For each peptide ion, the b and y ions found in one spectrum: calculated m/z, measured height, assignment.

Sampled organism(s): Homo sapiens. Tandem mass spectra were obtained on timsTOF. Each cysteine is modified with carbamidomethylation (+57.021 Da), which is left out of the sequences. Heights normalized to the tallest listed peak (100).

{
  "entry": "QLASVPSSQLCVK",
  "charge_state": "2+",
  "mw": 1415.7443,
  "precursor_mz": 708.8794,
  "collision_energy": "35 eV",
  "ions": [[313.187, 70.4, "b3+"], [499.287, 69.7, "b5+"], [519.296, 55.6, "y4+"], [898.463, 54.2, "b9+"], [918.471, 100.0, "y8+"], [1017.540, 53.5, "y9+"], [1104.572, 33.1, "y10+"], [1175.609, 51.4, "y11+"]]
}

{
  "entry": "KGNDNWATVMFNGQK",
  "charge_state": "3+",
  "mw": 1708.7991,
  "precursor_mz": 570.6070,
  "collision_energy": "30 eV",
  "ions": [[332.193, 34.2, "y3+"], [412.210, 36.3, "y7++"], [415.194, 23.9, "b4+"], [444.204, 32.4, "b8++"], [446.236, 19.8, "y4+"], [462.734, 25.1, "y8++"], [529.237, 19.8, "b5+"], [559.258, 18.3, "b10++"], [593.304, 100.0, "y5+"], [648.314, 23.3, "y11++"], [715.316, 38.9, "b6+"], [718.325, 14.7, "b13++"], [724.345, 94.7, "y6+"], [782.354, 26.5, "b14++"], [786.353, 21.8, "b7+"], [823.413, 32.4, "y7+"], [887.401, 32.2, "b8+"], [924.461, 85.3, "y8+"], [986.469, 16.5, "b9+"], [995.498, 12.1, "y9+"]]
}

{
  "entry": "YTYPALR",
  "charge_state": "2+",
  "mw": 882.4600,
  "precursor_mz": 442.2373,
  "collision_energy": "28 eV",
  "ions": [[265.118, 3.7, "b2+"], [288.203, 5.7, "y2+"], [359.240, 2.8, "y3+"], [456.293, 25.0, "y4+"], [619.356, 100.0, "y5+"], [720.404, 19.6, "y6+"]]
}

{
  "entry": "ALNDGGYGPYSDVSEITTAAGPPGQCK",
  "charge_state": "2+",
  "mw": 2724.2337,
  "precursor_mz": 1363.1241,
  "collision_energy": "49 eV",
  "ions": [[686.329, 100.0, "y6+"], [743.350, 42.7, "y7+"], [986.472, 76.0, "y10+"], [1087.520, 93.3, "y11+"], [1309.570, 77.3, "b13+"]]
}

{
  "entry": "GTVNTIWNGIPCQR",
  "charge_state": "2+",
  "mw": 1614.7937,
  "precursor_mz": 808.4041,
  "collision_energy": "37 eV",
  "ions": [[372.188, 58.3, "b4+"], [473.235, 25.7, "b5+"], [560.261, 100.0, "y4+"], [586.320, 28.5, "b6+"], [730.366, 54.2, "y6+"], [772.399, 37.5, "b7+"], [844.409, 31.2, "y7+"], [886.442, 58.3, "b8+"], [1030.489, 48.6, "y8+"], [1143.573, 50.7, "y9+"]]
}

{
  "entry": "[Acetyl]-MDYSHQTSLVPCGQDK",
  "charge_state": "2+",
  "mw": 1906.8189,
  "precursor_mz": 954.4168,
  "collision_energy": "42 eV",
  "ions": [[447.220, 64.8, "y4+"], [539.181, 64.8, "b4+"], [607.250, 95.4, "y5+"], [676.240, 55.6, "b5+"], [704.303, 100.0, "y6+"], [803.372, 43.5, "y7+"], [804.298, 50.0, "b6+"], [905.346, 50.0, "b7+"], [916.456, 44.4, "y8+"], [1104.535, 71.3, "y10+"], [1105.462, 78.7, "b9+"], [1204.530, 54.6, "b10+"], [1369.653, 100.0, "y12+"]]
}

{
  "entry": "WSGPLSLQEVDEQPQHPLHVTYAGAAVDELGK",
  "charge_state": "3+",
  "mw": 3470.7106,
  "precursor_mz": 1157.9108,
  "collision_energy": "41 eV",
  "ions": [[541.277, 63.3, "b5+"], [628.309, 42.0, "b6+"], [741.393, 54.4, "b7+"], [820.936, 14.2, "y16++"], [869.452, 54.4, "b8+"], [916.434, 47.9, "b16++"], [953.495, 23.1, "y18++"], [1002.021, 49.1, "y19++"], [1130.572, 100.0, "y21++"], [1188.085, 58.0, "y22++"], [1366.170, 29.0, "y25++"], [1422.712, 56.8, "y26++"], [1634.799, 27.2, "b30++"]]
}

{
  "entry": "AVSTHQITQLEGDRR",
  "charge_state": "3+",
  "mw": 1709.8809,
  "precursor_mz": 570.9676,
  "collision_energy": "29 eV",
  "ions": [[331.220, 32.9, "y2+"], [446.247, 17.1, "y3+"], [496.251, 20.8, "b5+"], [503.268, 31.7, "y4+"], [544.296, 100.0, "y9++"], [608.326, 70.8, "y10++"], [632.311, 17.1, "y5+"], [676.855, 42.5, "y11++"], [727.379, 48.8, "y12++"], [770.895, 68.3, "y13++"], [820.429, 13.7, "y14++"], [838.442, 20.0, "b8+"], [873.454, 28.8, "y7+"], [966.500, 12.9, "b9+"], [974.501, 24.2, "y8+"], [1079.584, 22.1, "b10+"], [1087.585, 15.8, "y9+"], [1380.675, 27.5, "b13+"]]
}

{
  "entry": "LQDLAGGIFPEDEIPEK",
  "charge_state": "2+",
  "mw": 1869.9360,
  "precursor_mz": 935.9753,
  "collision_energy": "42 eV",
  "ions": [[357.177, 45.4, "b3+"], [373.208, 100.0, "y3+"], [470.261, 42.3, "b4+"], [486.292, 33.7, "y4+"], [541.298, 79.2, "b5+"], [598.320, 60.1, "b6+"], [615.335, 31.3, "y5+"], [730.362, 30.1, "y6+"], [768.425, 43.6, "b8+"], [915.493, 41.7, "b9+"], [956.457, 39.9, "y8+"], [1103.526, 27.6, "y9+"], [1330.652, 33.7, "y12+"], [1401.690, 33.7, "y13+"], [1498.742, 25.8, "b14+"]]
}

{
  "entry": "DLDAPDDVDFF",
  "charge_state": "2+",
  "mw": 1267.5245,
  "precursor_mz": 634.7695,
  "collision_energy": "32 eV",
  "ions": [[229.118, 22.2, "b2+"], [313.155, 49.3, "y2+"], [344.145, 100.0, "b3+"], [415.182, 20.8, "b4+"], [428.182, 32.4, "y3+"], [742.289, 12.6, "b7+"], [841.357, 37.2, "b8+"], [854.357, 26.1, "y7+"], [925.394, 24.6, "y8+"], [956.384, 23.2, "b9+"], [1040.421, 14.5, "y9+"], [1103.453, 33.3, "b10+"]]
}

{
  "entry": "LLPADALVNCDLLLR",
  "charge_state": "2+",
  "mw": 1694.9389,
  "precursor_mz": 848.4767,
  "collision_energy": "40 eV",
  "ions": [[227.175, 33.3, "b2+"], [288.203, 18.4, "y2+"], [324.228, 17.1, "b3+"], [401.287, 100.0, "y3+"], [510.292, 33.8, "b5+"], [514.371, 43.4, "y4+"], [581.329, 69.7, "b6+"], [629.398, 28.1, "y5+"], [694.413, 39.5, "b7+"], [789.429, 37.3, "y6+"], [793.482, 25.0, "b8+"], [903.472, 95.2, "y7+"], [907.525, 19.7, "b9+"], [1002.540, 86.0, "y8+"], [1067.555, 34.6, "b10+"], [1115.624, 44.3, "y9+"], [1182.582, 24.6, "b11+"], [1186.661, 29.8, "y10+"], [1295.666, 38.2, "b12+"], [1301.688, 22.8, "y11+"], [1372.725, 25.0, "y12+"], [1408.750, 28.5, "b13+"], [1469.778, 21.5, "y13+"]]
}

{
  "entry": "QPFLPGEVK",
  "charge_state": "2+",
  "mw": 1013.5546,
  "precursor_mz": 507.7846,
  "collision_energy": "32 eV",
  "ions": [[246.181, 9.4, "y2+"], [375.224, 4.6, "y3+"], [432.245, 14.2, "y4+"], [486.271, 5.9, "b4+"], [529.298, 100.0, "y5+"], [640.345, 6.1, "b6+"], [642.382, 12.3, "y6+"], [769.388, 6.0, "b7+"], [789.451, 18.7, "y7+"], [868.456, 2.9, "b8+"], [886.503, 5.7, "y8+"]]
}

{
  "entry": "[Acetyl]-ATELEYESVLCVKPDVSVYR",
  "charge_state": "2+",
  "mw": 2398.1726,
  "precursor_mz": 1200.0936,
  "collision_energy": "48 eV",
  "ions": [[586.272, 100.0, "b5+"], [749.335, 35.9, "b6+"], [835.431, 72.8, "y7+"], [878.378, 47.8, "b7+"], [1222.625, 96.7, "y10+"]]
}